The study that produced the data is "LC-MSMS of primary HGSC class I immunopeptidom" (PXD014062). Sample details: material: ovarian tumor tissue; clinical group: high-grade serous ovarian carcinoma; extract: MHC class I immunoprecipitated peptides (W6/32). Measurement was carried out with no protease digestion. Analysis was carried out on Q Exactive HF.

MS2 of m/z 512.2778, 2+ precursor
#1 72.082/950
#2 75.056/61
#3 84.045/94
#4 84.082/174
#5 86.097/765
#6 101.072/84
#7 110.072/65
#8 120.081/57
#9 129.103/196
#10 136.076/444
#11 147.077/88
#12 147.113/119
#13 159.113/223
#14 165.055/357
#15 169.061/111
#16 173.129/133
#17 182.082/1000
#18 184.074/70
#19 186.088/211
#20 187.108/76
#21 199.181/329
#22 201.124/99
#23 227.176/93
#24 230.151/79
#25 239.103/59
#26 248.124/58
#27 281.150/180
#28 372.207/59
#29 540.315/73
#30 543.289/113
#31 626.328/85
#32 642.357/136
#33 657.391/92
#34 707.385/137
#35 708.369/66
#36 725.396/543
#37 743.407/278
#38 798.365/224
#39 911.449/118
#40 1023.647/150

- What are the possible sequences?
  GQTKQVTVY [0.99]

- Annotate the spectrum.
  - immonium V, 72.082
- immonium Q-NH3, 84.045
- immonium K-NH3, 84.082
- immonium Q, 101.072
- immonium Y, 136.076
- b2-NH3, 169.061
- VT-CO internal, 173.129
- y1, 182.082
- b2, 186.088
- VT internal, 201.124
- TK internal, 230.151
- y2, 281.150
- b7++, 372.207
- b5, 543.289
- b6, 642.357
- b7-H2O, 725.396
- b7, 743.407